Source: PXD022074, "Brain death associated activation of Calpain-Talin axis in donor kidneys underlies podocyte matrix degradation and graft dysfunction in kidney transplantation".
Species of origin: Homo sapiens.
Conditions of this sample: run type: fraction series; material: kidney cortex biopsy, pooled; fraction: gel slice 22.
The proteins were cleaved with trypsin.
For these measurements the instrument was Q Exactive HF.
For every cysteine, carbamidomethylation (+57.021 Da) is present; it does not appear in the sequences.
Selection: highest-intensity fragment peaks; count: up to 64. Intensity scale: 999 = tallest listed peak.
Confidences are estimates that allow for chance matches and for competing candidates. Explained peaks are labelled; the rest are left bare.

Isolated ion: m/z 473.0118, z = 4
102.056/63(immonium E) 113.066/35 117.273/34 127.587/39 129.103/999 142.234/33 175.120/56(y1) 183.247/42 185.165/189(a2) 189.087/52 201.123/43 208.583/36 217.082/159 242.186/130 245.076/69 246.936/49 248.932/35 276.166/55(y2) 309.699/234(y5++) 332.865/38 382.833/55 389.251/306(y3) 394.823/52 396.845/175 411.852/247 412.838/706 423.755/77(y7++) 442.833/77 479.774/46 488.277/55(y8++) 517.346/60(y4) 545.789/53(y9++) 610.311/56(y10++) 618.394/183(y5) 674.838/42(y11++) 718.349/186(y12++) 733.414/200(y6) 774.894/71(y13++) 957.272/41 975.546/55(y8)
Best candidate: VLKISEEDELDTKLTR
Confidence: 99%
Modified residues: none
Molecular formula: C81H141N21O30
Precursor error: +1.5 ppm
Cleavages seen: 13 of 15
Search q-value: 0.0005
Protein: Astrocytic phosphoprotein PEA-15 (PEA15, Q15121)
Protein positions: 86-101
Precursor neutral mass: 1888.018 Da
Residues whose order the peaks leave open: V1-K3